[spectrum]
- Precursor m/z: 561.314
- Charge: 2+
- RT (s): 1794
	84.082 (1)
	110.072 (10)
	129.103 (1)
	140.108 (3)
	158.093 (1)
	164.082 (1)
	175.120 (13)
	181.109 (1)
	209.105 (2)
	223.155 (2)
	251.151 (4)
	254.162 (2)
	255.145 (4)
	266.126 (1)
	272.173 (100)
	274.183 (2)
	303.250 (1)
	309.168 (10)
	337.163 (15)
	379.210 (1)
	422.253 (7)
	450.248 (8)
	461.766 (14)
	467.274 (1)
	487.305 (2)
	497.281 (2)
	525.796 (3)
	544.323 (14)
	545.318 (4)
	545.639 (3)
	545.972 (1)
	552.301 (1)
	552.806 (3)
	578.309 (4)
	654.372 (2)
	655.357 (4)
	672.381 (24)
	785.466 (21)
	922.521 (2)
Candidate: AGAHLQGGAK(prop)R (strong, 85%)
Mods: propionylation on K10
Molecular formula: C47H80N18O14
Calculated monoisotopic mass: 1120.6101 Da
Share of listed intensity explained: 56%
Cleavages seen: 8 of 10
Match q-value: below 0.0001
Organism: Homo sapiens
Assignments: {"Imm-H": 110.07, "y1-NH3": 158.09, "y1": 175.12, "internal-AH-CO": 181.11, "internal-AH": 209.11, "internal-HL-CO": 223.16, "internal-HL": 251.15, "internal-GAH": 266.13, "a4": 309.17, "b4": 337.16, "internal-HLQ": 379.21, "a5": 422.25, "b5": 450.25, "y8^2+": 461.77, "y4": 487.31, "y9^2+": 497.28, "y10^2+": 525.80, "y5": 544.32, "p-NH3^2+": 552.81, "b6": 578.31, "y6-NH3": 655.36, "y6": 672.38, "y7": 785.47, "y8": 922.52}

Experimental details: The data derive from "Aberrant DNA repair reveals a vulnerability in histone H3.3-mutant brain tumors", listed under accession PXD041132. Sample origin: Homo sapiens. Sample conditions: strain: U2OS; material: cells (histone gel bands from total extract). Protease for the digest: trypsin. The spectra come from Q Exactive HF, and fragmentation was by HCD.